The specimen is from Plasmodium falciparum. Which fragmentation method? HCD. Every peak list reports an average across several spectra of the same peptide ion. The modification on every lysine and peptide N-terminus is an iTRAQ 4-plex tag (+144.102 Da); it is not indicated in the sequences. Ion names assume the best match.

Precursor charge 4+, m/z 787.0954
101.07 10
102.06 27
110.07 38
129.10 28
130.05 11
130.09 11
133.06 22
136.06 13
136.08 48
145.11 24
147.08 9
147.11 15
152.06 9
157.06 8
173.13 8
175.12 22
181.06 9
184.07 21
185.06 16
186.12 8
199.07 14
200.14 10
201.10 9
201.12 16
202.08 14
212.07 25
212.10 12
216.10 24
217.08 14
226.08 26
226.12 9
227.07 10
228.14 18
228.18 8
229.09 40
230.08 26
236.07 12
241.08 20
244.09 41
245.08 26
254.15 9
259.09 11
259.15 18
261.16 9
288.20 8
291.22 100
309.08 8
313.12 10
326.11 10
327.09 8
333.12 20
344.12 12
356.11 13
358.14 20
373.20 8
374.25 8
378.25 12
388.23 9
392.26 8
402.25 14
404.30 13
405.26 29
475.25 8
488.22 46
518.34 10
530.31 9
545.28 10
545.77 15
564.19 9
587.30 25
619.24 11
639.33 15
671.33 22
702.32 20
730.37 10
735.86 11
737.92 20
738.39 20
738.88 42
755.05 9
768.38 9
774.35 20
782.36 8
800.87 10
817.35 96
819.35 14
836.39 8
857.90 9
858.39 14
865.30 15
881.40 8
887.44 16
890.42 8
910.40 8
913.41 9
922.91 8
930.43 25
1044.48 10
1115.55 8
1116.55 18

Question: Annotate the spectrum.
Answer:
ion	m/z
y(1)+	291.22
y(9)++	671.33
y(10)++	735.86
y(12)++	857.90
b(1)+	259.15
b(2)+	373.20
b(3)+	488.22
b(4)+	587.30
b(5)+	702.32
b(6)+	817.35
b(7)+	930.43
b(8)+	1044.48
y(9)-CH4SO++	639.33
b(7)-NH3+	913.41
imm E	102.06
cleaved tag	145.11
y(12)++ 13C	858.39

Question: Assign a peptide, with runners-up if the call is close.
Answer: NNDVDDINEEEDEEGNDEDTM(ox)KK (99%)

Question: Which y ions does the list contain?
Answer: y1, y9, y10 and y12.

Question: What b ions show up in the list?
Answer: b1, b2, b3, b4, b5, b6, b7 and b8.

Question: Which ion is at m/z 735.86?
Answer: It is y(10)++ at m/z 735.86: the last 10 residues (EGNDEDTMKK), charge 2+.